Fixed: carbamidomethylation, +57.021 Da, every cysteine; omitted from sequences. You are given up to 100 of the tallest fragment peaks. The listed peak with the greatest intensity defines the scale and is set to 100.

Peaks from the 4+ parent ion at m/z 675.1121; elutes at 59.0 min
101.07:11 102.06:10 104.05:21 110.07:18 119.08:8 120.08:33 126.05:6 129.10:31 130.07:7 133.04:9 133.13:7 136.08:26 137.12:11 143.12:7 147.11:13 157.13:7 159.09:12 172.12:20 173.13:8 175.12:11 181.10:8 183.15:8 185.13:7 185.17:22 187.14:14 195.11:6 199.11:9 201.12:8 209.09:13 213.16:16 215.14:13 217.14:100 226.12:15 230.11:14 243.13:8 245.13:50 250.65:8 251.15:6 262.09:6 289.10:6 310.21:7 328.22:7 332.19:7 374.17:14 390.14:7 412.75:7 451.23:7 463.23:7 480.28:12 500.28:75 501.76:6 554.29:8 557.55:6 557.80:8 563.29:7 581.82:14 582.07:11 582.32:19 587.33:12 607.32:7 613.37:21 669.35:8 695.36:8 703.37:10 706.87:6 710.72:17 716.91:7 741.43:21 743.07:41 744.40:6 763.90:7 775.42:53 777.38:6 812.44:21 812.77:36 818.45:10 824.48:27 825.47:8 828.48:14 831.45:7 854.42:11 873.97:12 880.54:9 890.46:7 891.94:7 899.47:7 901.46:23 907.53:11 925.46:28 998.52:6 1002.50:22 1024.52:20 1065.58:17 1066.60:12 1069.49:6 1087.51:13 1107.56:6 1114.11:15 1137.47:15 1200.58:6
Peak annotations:
101.07	imm. Q
102.06	imm. E
104.05	imm. M
120.08	imm. F
129.10	y1-H2O
147.11	y1
217.14	a2
245.13	b2
332.19	y3
374.17	b3
480.28	y8++
581.82	y21++++
582.07	y21++++ 13C
582.32	y21++++ 13C2
587.33	y10++
703.37	y6
710.72	y19+++
743.07	y20+++
775.42	y21+++
812.44	b15++
818.45	y22+++
831.45	y7
873.97	y15++
925.46	b17-NH3++
1065.58	y19++
1114.11	y20++
Interpretation: MLEPPPSAKPFTIDVDKKLEEGQK 99%
PTMs: none
Chemical formula: C121H197N29O38S
Precursor error: +3.6 ppm
Share of listed intensity explained: 41%
Protein: Kinesin-like protein KIF20A (KIF20A, O95235)
Location: 716-739

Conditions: Sample species: Homo sapiens. Cleaved with trypsin. Fragmentation by HCD.